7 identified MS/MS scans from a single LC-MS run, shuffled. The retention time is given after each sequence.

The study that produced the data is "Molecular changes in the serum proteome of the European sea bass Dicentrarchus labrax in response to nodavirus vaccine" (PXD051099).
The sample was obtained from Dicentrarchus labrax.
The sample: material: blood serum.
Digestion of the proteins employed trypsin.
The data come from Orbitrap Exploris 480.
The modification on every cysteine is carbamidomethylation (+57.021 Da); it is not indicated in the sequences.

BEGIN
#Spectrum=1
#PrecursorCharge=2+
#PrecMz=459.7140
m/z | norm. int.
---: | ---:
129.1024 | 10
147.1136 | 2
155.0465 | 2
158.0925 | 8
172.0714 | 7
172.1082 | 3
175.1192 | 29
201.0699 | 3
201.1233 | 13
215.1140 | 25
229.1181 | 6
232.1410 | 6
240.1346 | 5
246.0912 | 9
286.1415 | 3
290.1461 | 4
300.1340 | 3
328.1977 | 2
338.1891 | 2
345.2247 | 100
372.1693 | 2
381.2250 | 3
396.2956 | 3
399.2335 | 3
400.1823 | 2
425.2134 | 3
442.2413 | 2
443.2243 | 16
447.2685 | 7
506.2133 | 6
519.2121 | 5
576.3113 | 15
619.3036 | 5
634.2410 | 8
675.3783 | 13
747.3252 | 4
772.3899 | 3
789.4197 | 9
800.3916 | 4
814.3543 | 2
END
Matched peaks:
ion	m/z
y1	175.1192
y2	232.1410
y4	506.2133
y5	619.3036
b2	172.0714
b3	300.1340
y1-NH3	158.0925
y2-NH3	215.1140
b2-NH3	155.0465
Ranked matches:
1. NGQICNGR, 99%
RT: 13.5 min

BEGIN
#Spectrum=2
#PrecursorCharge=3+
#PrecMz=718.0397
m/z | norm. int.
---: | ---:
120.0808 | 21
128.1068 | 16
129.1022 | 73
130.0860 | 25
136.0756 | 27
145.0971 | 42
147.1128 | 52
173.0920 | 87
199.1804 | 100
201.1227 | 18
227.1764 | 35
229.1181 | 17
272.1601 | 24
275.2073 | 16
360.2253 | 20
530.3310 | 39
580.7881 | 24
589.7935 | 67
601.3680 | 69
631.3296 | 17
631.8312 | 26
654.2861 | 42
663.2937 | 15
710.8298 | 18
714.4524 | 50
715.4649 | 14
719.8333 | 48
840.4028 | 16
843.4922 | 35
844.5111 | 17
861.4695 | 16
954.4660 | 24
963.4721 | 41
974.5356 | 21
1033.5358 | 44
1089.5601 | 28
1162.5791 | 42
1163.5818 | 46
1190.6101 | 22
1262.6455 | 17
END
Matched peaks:
ion	m/z
y1	147.1128
y3	360.2253
y5	530.3310
y6	601.3680
y7	714.4524
y8	843.4922
y9	974.5356
y10	1089.5601
y11	1190.6101
y18++	963.4721
b2	227.1764
b8	861.4695
b11++	589.7935
b13++	719.8333
b16++	840.4028
y1-H2O	129.1022
y1-NH3	130.0860
y18-H2O++	954.4660
b11-H2O++	580.7881
b13-H2O++	710.8298
a2	199.1804
int LGT	272.1601
Ranked matches:
1. LLGTHTTHTTDMEIAGLNVK, 99%
RT: 47.5 min

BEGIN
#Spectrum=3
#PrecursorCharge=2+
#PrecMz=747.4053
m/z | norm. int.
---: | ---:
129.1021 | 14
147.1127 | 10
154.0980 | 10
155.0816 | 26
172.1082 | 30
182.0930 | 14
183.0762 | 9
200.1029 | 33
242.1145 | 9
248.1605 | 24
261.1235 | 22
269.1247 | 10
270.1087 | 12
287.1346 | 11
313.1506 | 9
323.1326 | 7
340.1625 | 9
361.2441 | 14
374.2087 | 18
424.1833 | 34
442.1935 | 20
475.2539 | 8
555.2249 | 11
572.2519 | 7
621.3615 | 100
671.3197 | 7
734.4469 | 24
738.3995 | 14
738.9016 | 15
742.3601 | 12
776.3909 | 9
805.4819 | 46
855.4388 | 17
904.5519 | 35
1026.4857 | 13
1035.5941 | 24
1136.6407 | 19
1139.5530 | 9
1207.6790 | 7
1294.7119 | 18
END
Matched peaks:
ion	m/z
y1	147.1127
y2	248.1605
y3	361.2441
y5	621.3615
y6	734.4469
y7	805.4819
y8	904.5519
y9	1035.5941
y10	1136.6407
y11	1207.6790
y12	1294.7119
b2	200.1029
b3	287.1346
y1-H2O	129.1021
b2-H2O	182.0930
b2-NH3	183.0762
b3-H2O	269.1247
b3-NH3	270.1087
b4-H2O	340.1625
b5-NH3	442.1935
b6-H2O	572.2519
b7-H2O	671.3197
b8-H2O	742.3601
b9-H2O	855.4388
a2	172.1082
precursor-H2O++	738.3995
int PY	261.1235
int LPY	374.2087
int PYIT	475.2539
precursor-H2O++ isotope	738.9016
Ranked matches:
1. QASATMVALPYITK, 99%
RT: 70.1 min

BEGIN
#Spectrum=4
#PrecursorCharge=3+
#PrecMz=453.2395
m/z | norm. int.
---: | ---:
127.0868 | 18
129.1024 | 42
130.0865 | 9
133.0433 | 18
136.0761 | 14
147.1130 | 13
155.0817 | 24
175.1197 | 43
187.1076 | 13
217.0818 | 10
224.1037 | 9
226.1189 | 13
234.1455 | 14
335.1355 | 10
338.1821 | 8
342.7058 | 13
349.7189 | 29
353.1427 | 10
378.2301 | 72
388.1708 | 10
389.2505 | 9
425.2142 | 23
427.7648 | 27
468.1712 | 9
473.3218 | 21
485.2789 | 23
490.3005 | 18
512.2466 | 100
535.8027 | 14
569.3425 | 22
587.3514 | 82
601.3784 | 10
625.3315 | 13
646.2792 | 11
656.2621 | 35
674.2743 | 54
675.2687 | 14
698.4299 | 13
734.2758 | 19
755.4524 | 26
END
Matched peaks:
ion	m/z
y1	175.1197
y4	473.3218
y5	601.3784
y6	698.4299
y6++	349.7189
y7	755.4524
y7++	378.2301
y8++	427.7648
y9++	485.2789
y10++	535.8027
Ranked matches:
1. EGTTDVGPQGKLR, 99%
Likely co-fragmented peptide: CNDKDTLSSYR/3 at m/z 453.54, with y2 338.1821, y3 425.2142, y4 512.2466, y5 625.3315, b6 734.2758
RT: 21.8 min

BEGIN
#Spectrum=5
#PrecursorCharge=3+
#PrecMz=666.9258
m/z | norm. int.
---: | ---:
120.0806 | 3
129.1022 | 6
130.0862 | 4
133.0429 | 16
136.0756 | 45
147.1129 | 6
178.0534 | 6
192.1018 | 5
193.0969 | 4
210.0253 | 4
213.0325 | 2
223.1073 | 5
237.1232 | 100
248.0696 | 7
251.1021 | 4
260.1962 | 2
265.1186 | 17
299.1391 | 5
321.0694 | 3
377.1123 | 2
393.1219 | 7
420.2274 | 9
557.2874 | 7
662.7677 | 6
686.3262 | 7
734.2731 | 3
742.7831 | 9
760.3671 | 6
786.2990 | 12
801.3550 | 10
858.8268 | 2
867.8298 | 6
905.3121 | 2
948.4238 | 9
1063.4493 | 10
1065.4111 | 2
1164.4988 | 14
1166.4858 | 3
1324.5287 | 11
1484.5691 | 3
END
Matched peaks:
ion	m/z
y1	147.1129
y2	260.1962
y3	420.2274
y4	557.2874
y5	686.3262
y6	801.3550
y7	948.4238
y8	1063.4493
y9	1164.4988
y10	1324.5287
y10++	662.7677
y11	1484.5691
y11++	742.7831
y12++	786.2990
y13++	867.8298
b2	265.1186
y1-H2O	129.1022
y1-NH3	130.0862
y11-NH3++	734.2731
y13-H2O++	858.8268
a2	237.1232
int YS-CO	223.1073
int SC	248.0696
int YS	251.1021
int CC	321.0694
int CTD	377.1123
Imm-F	120.0806
Imm-C(cam)	133.0429
Imm-Y	136.0756
Ranked matches:
1. TYYSCCTDFDEHCLK, 99%
RT: 42.5 min

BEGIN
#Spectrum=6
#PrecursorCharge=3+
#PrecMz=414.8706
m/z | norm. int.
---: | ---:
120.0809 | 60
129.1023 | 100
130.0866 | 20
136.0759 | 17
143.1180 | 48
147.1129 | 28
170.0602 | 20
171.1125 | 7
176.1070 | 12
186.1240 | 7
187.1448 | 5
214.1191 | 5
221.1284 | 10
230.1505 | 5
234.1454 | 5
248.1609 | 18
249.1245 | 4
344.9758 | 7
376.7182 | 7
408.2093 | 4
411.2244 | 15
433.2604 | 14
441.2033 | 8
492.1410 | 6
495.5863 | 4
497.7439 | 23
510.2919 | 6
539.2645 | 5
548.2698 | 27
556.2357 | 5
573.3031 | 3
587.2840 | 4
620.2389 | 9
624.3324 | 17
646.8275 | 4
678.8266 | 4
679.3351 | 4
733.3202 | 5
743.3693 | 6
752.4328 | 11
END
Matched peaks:
ion	m/z
y1	147.1129
y2	234.1454
y4	408.2093
y8++	441.2033
y9++	497.7439
y10++	548.2698
b2	249.1245
y1-H2O	129.1023
y1-NH3	130.0866
y10-H2O++	539.2645
a2	221.1284
Imm-F	120.0809
Ranked matches:
1. FTISRDDSSSK, 99%
RT: 21.5 min

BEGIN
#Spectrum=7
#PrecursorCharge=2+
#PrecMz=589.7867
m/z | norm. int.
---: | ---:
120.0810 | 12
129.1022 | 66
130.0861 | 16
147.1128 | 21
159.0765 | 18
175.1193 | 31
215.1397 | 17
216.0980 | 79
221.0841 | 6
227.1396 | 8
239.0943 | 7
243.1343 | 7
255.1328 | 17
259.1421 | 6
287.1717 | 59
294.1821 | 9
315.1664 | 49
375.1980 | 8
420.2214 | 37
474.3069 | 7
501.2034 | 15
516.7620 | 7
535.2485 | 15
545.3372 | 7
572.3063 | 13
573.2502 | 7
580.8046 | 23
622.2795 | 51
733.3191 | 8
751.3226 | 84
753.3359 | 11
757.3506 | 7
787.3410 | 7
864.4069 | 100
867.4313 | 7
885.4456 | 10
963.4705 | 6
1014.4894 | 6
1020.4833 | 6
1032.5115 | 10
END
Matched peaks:
ion	m/z
y1	175.1193
y4	420.2214
y5	535.2485
y6	622.2795
y7	751.3226
y8	864.4069
y9	963.4705
b2	159.0765
b3	216.0980
b4	315.1664
a4	287.1717
int IE-CO	215.1397
int IE	243.1343
Ranked matches:
1. TGGVIESDGTSR, 99%
RT: 21.2 min